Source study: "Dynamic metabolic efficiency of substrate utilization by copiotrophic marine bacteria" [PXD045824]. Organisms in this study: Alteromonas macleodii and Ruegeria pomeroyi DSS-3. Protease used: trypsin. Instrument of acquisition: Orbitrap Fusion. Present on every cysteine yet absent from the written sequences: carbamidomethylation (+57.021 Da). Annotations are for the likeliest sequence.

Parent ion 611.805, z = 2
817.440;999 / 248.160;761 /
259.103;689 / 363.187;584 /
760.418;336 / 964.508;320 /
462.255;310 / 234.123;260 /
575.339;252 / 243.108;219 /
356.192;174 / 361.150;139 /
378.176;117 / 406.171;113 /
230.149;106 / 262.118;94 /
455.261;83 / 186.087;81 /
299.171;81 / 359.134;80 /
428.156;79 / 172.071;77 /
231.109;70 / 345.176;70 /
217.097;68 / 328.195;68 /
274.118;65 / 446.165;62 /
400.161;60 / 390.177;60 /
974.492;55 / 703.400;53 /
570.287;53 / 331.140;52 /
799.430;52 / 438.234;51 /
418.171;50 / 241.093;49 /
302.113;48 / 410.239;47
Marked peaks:
ion	m/z
y_2	248.160
y_3	363.187
y_4	462.255
y_5	575.339
y_6	703.400
y_7	760.418
y_8	817.440
y_9	964.508
b_3	259.103
b_4	406.171
y_2-H2O	230.149
y_3-H2O	345.176
y_8-H2O	799.430
b_3-H2O	241.093
b_5-NH3	446.165
a_3	231.109
a_4	378.176
int. GN	172.071
int. GQ	186.087
int. NF-CO	234.123
int. GGQ	243.108
int. NF	262.118
int. GQL	299.171
int. GGQL	356.192
int. FGGQ	390.177
ID: SGNFGGQLVDTK
Confidence: 99%
Other candidates: none
Molecular formula: C52H83N15O19 | Calculated mass: 1221.5990 Da | Matched intensity: 86% | Source protein: Cytochrome c domain-containing protein (SPOA0039, Q5LLJ8) | Location: 429-440 | Measured neutral mass: 1221.595 Da